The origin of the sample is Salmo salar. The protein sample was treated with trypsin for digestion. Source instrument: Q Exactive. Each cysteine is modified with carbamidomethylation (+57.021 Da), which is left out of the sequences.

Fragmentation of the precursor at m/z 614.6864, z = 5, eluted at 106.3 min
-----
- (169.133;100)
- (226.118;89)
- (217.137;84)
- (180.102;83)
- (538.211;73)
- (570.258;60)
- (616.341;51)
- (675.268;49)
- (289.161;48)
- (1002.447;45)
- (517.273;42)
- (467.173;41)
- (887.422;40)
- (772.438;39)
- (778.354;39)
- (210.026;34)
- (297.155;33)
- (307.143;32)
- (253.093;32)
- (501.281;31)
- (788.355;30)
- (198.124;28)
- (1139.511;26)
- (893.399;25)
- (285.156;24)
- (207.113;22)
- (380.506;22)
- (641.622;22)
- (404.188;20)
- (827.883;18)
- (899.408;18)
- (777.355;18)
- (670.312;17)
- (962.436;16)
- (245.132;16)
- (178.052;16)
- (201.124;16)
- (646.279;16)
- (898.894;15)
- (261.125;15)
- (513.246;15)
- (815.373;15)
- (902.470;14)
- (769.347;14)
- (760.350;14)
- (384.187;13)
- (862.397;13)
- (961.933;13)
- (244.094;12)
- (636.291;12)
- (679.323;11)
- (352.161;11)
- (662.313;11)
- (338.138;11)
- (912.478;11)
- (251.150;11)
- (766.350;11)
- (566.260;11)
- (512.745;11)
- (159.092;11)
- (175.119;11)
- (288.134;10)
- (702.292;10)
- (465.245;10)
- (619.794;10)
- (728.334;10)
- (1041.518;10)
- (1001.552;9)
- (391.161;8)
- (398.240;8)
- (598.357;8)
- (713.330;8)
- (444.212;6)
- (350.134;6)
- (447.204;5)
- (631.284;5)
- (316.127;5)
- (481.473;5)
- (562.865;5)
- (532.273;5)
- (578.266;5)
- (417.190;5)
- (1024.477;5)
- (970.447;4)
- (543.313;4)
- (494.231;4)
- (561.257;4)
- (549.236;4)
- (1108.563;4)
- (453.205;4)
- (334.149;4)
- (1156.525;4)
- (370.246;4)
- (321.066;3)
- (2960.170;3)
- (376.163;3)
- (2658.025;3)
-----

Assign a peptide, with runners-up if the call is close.
IM(ox)PQASFDQLHMVSETVHDVLHACCK
Chance of being right: 98%

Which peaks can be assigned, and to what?
307.143 = y2 | 467.173 = y3 | 538.211 = y4 | 675.268 = y5 | 338.138 = y5^2+ | 788.355 = y6 | 887.422 = y7 | 444.212 = y7^2+ | 1002.447 = y8 | 1139.511 = y9 | 570.258 = y9^2+ | 380.506 = y9^3+ | 619.794 = y10^2+ | 670.312 = y11^2+ | 447.204 = y11^3+ | 778.354 = y13^2+ | 827.883 = y14^2+ | 893.399 = y15^2+ | 961.933 = y16^2+ | 641.622 = y16^3+ | 679.323 = y17^3+ | 760.350 = y19^3+ | 261.125 = b2 | 728.334 = b19^3+ | 561.257 = y9-18^2+ | 769.347 = y13-18^2+ | 297.155 = PQA internal | 350.134 = SFD internal | 352.161 = VHD internal | 384.187 = PQAS internal | 391.161 = FDQ internal | 453.205 = TVHD internal | 465.245 = HDVL internal | 494.231 = DQLH internal | 646.279 = PQASFD internal | 962.436 = y16^2+ 13C
Likely co-fragmented peptide: GINILNSNLEGVVIDNR (3+), giving 175.119 = y1 | 285.156 = b3 | 289.161 = y2 | 398.240 = b4 | 404.188 = y3 | 517.273 = y4 | 616.341 = y5